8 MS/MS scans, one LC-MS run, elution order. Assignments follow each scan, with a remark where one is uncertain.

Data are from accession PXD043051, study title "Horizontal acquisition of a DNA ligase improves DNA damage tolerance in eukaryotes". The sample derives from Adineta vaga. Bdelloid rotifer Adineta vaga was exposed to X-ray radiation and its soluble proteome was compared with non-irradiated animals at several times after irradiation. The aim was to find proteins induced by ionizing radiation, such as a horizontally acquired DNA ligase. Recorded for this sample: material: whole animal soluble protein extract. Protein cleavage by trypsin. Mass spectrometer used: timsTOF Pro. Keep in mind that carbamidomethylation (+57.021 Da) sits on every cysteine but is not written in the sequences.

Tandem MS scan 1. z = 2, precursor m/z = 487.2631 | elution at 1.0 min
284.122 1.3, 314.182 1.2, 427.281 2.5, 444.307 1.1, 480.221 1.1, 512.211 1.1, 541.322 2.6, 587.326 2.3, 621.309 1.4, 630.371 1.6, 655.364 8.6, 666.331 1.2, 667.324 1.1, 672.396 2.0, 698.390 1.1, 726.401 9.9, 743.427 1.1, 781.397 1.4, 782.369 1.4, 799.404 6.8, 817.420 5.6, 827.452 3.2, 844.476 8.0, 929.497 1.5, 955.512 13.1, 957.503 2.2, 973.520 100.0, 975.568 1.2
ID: ETANNLRR
How sure: 98%
Theoretical neutral mass: 972.5101 Da | Precursor error: +1.6 ppm | Bond coverage: 5 of 7 | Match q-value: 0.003
Peak labels: 284.122 -> b3-H2O+, 427.281 -> y3-NH3+, 444.307 -> y3+, 512.211 -> b5-H2O+, 541.322 -> y4-NH3+, 655.364 -> y5-NH3+, 672.396 -> y5+, 726.401 -> y6-NH3+, 743.427 -> y6+, 781.397 -> b7-H2O+, 782.369 -> b7-NH3+, 799.404 -> b7+, 827.452 -> y7-NH3+, 844.476 -> y7+, 973.520 -> precursor+

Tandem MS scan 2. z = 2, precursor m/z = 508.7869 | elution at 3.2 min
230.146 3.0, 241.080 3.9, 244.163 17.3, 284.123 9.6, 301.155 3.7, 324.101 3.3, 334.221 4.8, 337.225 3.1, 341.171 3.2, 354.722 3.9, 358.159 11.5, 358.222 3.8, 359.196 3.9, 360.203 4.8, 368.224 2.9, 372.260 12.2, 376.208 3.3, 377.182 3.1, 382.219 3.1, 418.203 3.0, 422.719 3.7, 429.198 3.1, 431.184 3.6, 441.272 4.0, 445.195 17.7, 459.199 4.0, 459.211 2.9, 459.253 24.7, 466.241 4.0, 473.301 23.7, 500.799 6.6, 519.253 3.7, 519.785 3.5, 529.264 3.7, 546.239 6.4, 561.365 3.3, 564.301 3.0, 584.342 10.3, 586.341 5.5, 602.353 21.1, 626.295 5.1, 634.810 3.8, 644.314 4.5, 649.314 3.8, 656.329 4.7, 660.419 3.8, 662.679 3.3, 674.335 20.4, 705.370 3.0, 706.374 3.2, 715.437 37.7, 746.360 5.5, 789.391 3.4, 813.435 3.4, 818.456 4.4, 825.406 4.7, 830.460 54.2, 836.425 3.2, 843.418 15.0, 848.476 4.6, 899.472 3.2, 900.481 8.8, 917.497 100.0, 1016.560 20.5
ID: VSDLETKPK
How sure: 99%
Theoretical neutral mass: 1015.5550 Da | Precursor error: +4.2 ppm | Bond coverage: 7 of 8 | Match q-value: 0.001
Peak labels: 244.163 -> y2+, 284.123 -> b3-H2O+, 358.159 -> internal DLE, 358.222 -> y6++, 359.196 -> internal ETK, 372.260 -> y3+, 445.195 -> internal SDLE, 459.211 -> internal DLET, 459.253 -> y8++, 473.301 -> y4+, 584.342 -> y5-H2O+, 602.353 -> y5+, 715.437 -> y6+, 813.435 -> y7-NH3+, 830.460 -> y7+, 899.472 -> y8-H2O+, 900.481 -> y8-NH3+, 917.497 -> y8+, 1016.560 -> precursor+

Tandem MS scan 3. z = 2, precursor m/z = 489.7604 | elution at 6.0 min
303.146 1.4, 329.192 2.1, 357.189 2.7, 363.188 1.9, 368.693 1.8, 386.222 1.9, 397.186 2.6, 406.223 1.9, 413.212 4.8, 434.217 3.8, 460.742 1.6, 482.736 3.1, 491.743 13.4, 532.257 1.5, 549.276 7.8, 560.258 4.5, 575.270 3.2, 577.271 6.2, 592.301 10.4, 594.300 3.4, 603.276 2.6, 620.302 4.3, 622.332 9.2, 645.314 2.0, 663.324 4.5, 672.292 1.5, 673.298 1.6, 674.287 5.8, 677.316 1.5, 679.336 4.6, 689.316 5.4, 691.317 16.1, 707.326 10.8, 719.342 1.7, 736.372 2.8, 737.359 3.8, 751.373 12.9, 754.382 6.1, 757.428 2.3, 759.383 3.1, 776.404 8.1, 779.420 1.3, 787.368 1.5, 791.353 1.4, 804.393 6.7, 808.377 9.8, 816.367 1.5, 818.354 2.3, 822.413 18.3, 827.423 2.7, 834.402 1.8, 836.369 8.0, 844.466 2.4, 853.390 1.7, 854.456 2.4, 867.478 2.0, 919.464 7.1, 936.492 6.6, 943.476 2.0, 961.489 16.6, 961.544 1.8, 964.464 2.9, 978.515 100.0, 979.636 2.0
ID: RAEGYNLR
How sure: 95%
Theoretical neutral mass: 977.5043 Da | Precursor error: +2.0 ppm | Bond coverage: 6 of 7 | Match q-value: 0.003
Peak labels: 329.192 -> a3+, 357.189 -> b3+, 397.186 -> b4-NH3+, 549.276 -> a5+, 577.271 -> b5+, 622.332 -> y5+, 663.324 -> a6+, 674.287 -> b6-NH3+, 691.317 -> b6+, 751.373 -> y6+, 776.404 -> a7+, 787.368 -> b7-NH3+, 804.393 -> b7+, 822.413 -> y7+, 978.515 -> precursor+

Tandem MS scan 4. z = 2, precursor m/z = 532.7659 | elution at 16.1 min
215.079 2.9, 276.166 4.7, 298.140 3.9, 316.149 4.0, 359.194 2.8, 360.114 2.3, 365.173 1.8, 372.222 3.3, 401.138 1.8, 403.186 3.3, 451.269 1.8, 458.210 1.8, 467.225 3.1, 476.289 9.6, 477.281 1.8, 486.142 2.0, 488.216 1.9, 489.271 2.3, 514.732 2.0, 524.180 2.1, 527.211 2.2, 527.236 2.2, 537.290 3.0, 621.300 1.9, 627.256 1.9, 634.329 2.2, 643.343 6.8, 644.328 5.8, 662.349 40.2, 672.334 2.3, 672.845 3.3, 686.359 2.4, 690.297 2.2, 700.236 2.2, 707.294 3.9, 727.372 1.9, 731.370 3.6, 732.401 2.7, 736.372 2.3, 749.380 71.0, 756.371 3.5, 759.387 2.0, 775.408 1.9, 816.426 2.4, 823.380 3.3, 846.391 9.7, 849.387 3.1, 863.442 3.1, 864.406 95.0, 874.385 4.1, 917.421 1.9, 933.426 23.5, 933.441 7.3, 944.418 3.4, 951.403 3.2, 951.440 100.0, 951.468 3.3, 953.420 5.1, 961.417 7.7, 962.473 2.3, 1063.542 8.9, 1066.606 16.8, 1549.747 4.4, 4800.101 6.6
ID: LSDSEGSLTR
How sure: 95%
Theoretical neutral mass: 1063.5146 Da | Precursor error: +2.5 ppm | Bond coverage: 6 of 9 | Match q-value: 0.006
Peak labels: 276.166 -> y2+, 298.140 -> b3-H2O+, 316.149 -> b3+, 359.194 -> internal GSLT, 372.222 -> y3-NH3+, 403.186 -> b4+, 467.225 -> y9-H2O++, 476.289 -> y4+, 644.328 -> y6-H2O+, 662.349 -> y6+, 731.370 -> y7-H2O+, 749.380 -> y7+, 846.391 -> y8-H2O+, 864.406 -> y8+, 933.426 -> y9-H2O+, 951.440 -> y9+

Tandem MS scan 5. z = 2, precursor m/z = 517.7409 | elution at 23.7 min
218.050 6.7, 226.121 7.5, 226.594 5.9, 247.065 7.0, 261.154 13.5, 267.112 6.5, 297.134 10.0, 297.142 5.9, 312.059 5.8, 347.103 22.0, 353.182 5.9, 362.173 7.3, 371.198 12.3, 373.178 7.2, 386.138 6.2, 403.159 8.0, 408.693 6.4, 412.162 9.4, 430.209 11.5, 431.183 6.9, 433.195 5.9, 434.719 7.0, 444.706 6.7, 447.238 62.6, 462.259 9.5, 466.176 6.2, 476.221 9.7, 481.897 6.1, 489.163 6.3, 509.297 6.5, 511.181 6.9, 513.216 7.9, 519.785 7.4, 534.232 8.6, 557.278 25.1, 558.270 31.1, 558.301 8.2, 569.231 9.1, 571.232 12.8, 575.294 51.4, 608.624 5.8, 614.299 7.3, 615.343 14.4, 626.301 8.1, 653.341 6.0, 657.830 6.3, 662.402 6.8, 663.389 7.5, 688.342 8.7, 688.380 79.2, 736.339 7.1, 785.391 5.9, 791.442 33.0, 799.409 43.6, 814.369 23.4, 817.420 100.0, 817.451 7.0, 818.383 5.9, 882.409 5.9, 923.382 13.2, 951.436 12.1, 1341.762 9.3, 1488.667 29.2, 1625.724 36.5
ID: GCEIQWNK
How sure: 95%
Theoretical neutral mass: 1033.4651 Da | Precursor error: +2.1 ppm | Bond coverage: 5 of 7 | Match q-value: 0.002
Peak labels: 261.154 -> y2+, 347.103 -> b3+, 430.209 -> y3-NH3+, 447.238 -> y3+, 558.270 -> y4-NH3+, 575.294 -> y4+, 688.380 -> y5+, 799.409 -> y6-H2O+, 817.420 -> y6+

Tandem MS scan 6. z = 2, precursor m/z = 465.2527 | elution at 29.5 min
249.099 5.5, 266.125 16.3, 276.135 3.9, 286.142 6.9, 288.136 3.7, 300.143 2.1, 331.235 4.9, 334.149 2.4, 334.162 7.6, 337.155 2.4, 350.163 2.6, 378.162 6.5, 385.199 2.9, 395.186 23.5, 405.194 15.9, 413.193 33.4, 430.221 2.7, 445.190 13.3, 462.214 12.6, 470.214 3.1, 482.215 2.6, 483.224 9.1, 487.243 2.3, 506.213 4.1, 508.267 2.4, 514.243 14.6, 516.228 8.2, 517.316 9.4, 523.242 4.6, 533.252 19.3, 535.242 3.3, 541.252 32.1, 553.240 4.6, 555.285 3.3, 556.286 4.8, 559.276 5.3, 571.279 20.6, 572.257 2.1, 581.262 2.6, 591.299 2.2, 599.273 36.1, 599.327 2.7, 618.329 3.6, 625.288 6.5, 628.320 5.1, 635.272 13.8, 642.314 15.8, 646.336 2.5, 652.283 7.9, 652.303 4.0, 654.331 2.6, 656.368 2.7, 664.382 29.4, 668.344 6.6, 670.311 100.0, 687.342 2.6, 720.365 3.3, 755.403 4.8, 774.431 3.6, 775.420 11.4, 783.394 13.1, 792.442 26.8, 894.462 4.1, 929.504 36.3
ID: HQFWAIK
How sure: 98%
Theoretical neutral mass: 928.4919 Da | Precursor error: -1.2 ppm | Bond coverage: 6 of 6 | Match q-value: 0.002
Peak labels: 249.099 -> b2-NH3+, 266.125 -> b2+, 276.135 -> internal QF, 300.143 -> b4++, 331.235 -> y3+, 385.199 -> a3+, 395.186 -> b3-H2O+, 405.194 -> internal FWA, 413.193 -> b3+, 462.214 -> internal QFW, 517.316 -> y4+, 533.252 -> internal QFWA, 571.279 -> a4+, 581.262 -> b4-H2O+, 599.273 -> b4+, 642.314 -> a5+, 652.303 -> b5-H2O+, 664.382 -> y5+, 670.311 -> b5+, 755.403 -> a6+, 775.420 -> y6-NH3+, 783.394 -> b6+, 792.442 -> y6+, 929.504 -> precursor+

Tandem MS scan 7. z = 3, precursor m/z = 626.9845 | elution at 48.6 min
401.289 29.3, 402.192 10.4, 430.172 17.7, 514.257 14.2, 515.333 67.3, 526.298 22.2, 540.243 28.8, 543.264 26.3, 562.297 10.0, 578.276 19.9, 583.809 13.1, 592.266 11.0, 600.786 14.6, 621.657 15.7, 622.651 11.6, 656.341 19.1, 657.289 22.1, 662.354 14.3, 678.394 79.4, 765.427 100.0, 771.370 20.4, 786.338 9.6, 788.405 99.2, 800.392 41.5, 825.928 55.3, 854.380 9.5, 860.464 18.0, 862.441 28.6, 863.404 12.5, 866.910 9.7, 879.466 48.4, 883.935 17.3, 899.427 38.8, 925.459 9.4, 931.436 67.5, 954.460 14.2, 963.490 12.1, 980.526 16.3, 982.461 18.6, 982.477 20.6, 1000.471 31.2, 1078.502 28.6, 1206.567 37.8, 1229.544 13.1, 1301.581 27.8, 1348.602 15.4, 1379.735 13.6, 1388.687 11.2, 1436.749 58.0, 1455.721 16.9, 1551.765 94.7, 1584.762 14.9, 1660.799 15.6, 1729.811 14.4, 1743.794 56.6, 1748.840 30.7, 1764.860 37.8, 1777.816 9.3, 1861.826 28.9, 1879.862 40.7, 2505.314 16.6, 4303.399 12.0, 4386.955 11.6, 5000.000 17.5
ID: IYEHIDQTNSYNLLR
How sure: 99%
Theoretical neutral mass: 1877.9272 Da | Precursor error: +2.4 ppm | Bond coverage: 9 of 14 | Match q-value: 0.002
Peak labels: 401.289 -> y3+, 430.172 -> internal YEH, 515.333 -> y4+, 543.264 -> b4+, 656.341 -> b5+, 678.394 -> y5+, 765.427 -> y6+, 771.370 -> b6+, 862.441 -> y7-NH3+, 879.466 -> y7+, 899.427 -> b7+, 963.490 -> y8-NH3+, 980.526 -> y8+, 982.461 -> b8-H2O+, 1000.471 -> b8+, 1206.567 -> y10-NH3+, 1748.840 -> y14-NH3+

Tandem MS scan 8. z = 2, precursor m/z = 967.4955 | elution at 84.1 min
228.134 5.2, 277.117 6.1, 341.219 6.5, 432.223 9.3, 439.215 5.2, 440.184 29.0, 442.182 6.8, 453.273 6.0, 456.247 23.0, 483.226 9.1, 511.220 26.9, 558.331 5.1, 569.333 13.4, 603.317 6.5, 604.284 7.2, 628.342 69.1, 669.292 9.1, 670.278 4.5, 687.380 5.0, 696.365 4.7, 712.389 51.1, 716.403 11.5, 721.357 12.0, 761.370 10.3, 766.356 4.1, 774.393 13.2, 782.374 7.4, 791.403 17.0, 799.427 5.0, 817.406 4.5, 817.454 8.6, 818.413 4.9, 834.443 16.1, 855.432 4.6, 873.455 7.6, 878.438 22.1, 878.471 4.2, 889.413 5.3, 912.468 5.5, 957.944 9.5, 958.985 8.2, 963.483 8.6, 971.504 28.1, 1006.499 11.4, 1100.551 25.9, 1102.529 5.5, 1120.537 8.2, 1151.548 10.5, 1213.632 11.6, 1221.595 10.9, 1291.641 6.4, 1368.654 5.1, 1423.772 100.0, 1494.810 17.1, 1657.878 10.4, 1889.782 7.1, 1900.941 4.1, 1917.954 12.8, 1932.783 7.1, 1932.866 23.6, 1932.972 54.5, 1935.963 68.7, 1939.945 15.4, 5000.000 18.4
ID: M(ox)EYAPIIEPIEAGLDEK
How sure: 80%
Peak labels: 453.273 -> internal PIIE, 712.389 -> y13++, 761.370 -> y7+, 971.504 -> y9+, 1100.551 -> y10+, 1213.632 -> y11+, 1423.772 -> y13+, 1494.810 -> y14+, 1657.878 -> y15+
Probable co-eluting peptide: YYNLDIDYVGIWNER (2+), giving 604.284 -> y4+, 669.292 -> b5+, 774.393 -> y6+, 782.374 -> b6+, 873.455 -> y7+, 1151.548 -> y9+